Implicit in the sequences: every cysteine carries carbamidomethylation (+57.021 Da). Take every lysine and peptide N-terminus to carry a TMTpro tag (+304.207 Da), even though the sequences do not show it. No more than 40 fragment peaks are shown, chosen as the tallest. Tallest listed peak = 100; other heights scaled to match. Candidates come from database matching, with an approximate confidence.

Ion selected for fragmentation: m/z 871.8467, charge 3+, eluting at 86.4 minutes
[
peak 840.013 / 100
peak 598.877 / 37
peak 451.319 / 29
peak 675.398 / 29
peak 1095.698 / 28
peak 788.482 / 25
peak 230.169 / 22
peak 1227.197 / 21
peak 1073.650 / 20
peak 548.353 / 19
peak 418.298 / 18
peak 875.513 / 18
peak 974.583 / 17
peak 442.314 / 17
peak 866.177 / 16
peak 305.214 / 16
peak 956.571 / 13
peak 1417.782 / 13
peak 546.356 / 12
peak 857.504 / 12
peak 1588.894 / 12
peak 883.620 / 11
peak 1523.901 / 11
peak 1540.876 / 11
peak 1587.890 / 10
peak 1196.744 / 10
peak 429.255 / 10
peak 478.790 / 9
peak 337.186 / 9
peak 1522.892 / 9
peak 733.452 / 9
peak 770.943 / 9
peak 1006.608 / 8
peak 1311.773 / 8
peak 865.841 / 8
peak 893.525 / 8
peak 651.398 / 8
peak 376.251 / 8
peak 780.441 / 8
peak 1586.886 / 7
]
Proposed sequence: LQEISVVSAADTPDKK
Conf.: 99%
Calculated mass: 2612.5207 Da; Precursor mass error: -0.9 ppm; Explained intensity: 60%; Backbone bonds with an ion: 12 of 15; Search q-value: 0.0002; Protein's organism: Homo sapiens; Neutral mass: 2612.518 Da; Residues the ladder does not order: S8-A10, P13-D14
Peak identities:
m/z 598.877: y5++
m/z 451.319: y1
m/z 675.398: b3
m/z 1095.698: y4
m/z 788.482: b4
m/z 1073.650: b7
m/z 548.353: y4++
m/z 418.298: b1
m/z 875.513: b5
m/z 974.583: b6
m/z 442.314: y2++
m/z 866.177: prec-NH3+++
m/z 305.214: cleaved tag
m/z 956.571: b6-H2O
m/z 1417.782: b11
m/z 546.356: b2
m/z 857.504: b5-H2O
m/z 883.620: y2
m/z 1540.876: y9
m/z 1196.744: y5
m/z 770.943: y9++
m/z 1311.773: y6
m/z 865.841: prec-H2O+++

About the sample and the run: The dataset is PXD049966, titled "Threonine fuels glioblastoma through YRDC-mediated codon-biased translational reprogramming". This one is from Homo sapiens. Sample conditions: strain: GSC456; material: glioblastoma stem cells; health: glioblastoma; fraction: 04. The enzyme used for digestion was trypsin. Spectra were acquired by HCD fragmentation; the instrument was Orbitrap Fusion Lumos.